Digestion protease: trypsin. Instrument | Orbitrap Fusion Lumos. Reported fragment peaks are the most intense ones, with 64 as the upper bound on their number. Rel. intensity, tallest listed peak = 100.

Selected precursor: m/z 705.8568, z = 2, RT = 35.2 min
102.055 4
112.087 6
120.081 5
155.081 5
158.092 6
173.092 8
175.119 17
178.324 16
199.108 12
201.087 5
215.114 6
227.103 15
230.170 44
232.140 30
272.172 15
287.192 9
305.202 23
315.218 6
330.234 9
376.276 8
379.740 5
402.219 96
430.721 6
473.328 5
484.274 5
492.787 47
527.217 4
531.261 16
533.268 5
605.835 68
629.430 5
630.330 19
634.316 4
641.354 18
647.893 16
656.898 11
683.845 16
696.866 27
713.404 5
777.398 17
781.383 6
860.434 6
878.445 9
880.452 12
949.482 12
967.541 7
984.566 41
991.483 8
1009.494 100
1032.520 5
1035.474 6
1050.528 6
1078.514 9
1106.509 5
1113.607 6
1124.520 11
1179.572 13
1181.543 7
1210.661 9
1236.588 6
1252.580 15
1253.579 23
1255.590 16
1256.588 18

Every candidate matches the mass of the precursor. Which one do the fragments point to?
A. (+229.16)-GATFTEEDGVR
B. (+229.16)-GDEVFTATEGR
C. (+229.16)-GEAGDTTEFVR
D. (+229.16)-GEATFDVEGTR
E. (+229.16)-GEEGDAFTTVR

Final answer: B, (+229.16)-GDEVFTATEGR. Matched b and y ions per candidate: 4 for A, 18 for B, 4 for C, 6 for D and 4 for E.

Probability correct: 0.99
Peak identities: 102.06: imm(E); 112.09: imm(R-NH3); 120.08: imm(F); 155.08: internal-TA-H2O; 158.09: y1-NH3+; 173.09: internal-TA; 175.12: y1+; 215.11: y2-NH3+; 230.17: whole tag; 232.14: y2+; 287.19: b1+; 402.22: b2+; 531.26: b3+; 533.27: y5+; 630.33: b4+; 634.32: y6+; 777.40: b5+; 781.38: y7+; 860.43: b6-H2O+; 878.45: b6+; 880.45: y8+; 949.48: b7+; 991.48: y9-H2O+; 1009.49: y9+; 1032.52: b8-H2O+; 1050.53: b8+; 1106.51: y10-H2O+; 1124.52: y10+; 1179.57: b9+; 1236.59: b10+